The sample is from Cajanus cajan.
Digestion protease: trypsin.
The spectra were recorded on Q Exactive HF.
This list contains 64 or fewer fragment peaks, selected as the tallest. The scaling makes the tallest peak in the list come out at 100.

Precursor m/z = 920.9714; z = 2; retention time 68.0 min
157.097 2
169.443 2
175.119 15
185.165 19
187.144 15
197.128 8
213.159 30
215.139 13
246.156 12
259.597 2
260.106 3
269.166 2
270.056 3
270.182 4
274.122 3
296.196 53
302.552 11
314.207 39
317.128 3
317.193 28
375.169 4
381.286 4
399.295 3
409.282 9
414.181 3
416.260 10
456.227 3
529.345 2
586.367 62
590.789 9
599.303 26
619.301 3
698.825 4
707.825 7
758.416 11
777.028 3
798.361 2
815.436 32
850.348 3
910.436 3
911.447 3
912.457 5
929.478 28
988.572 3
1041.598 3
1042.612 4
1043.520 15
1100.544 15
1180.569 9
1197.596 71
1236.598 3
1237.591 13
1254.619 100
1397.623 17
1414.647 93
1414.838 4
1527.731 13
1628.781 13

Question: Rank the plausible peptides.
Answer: {"VLTIC(cam)GPGNNGGDGLVAAR": 0.99}

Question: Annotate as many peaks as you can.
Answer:
175.119: y1
185.165: a2
187.144: int. LT-CO
197.128: int. LT-H2O
213.159: b2
215.139: int. LT
246.156: y2
270.182: int. GLV
274.122: int. IC(cam)
296.196: b3-H2O
314.207: b3
317.193: y3
375.169: int. TIC(cam)
409.282: b4-H2O
416.260: y4
529.345: y5
586.367: y6
590.789: y13-NH3^2
599.303: y13^2
619.301: y14-NH3^2
698.825: y15-H2O^2
707.825: y15^2
758.416: y8
815.436: y9
912.457: b9
929.478: y10
1043.520: y11
1100.544: y12
1180.569: y13-NH3
1197.596: y13
1236.598: y14-H2O
1237.591: y14-NH3
1254.619: y14
1397.623: y15-NH3
1414.647: y15
1527.731: y16
1628.781: y17

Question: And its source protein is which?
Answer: NAD(P)H-hydrate epimerase (KK1_009260, A0A151TSK2), residues 141 to 159.

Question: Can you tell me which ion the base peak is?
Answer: m/z 1254.619, ion y14, the last 14 residues (GPGNNGGDGLVAAR), charge 1+.

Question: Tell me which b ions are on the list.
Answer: b2, b3 and b9.

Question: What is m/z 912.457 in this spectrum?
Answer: The ion b9 accounts for m/z 912.457: the first 9 residues (VLTICGPGN), charge 1+.